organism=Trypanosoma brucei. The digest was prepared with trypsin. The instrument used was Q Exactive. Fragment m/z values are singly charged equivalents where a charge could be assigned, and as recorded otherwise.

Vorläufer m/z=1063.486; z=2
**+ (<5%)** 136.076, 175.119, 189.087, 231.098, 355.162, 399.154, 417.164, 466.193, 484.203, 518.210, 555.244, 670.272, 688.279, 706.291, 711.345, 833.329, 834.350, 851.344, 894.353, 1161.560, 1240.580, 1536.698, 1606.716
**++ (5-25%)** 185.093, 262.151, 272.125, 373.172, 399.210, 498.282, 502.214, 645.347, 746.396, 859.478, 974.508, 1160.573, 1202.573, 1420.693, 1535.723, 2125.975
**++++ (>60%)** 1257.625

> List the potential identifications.
1. STTTEADYPGEDLTFVHSR [99%]

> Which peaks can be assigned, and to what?
175.119  y1
262.151  y2
399.210  y3
498.282  y4
645.347  y5
746.396  y6
859.478  y7
974.508  y8
1160.573  y10
1257.625  y11
1420.693  y12
1535.723  y13
189.087  b2
706.291  b7
272.125  b3-H2O
373.172  b4-H2O
502.214  b5-H2O
688.279  b7-H2O
851.344  b8-H2O
2125.975  precursor
231.098  TE internal
399.154  PGED internal
417.164  TEAD internal
136.076  Y immonium

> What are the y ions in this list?
y1, y2, y3, y4, y5, y6, y7, y8, y10, y11, y12 and y13.

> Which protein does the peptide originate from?
Calpain, putative cysteine peptidase, Clan CA, family C2, putative (TB927.1.2120, Q4GZ09), residues 605 to 623.

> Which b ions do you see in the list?
b2 and b7.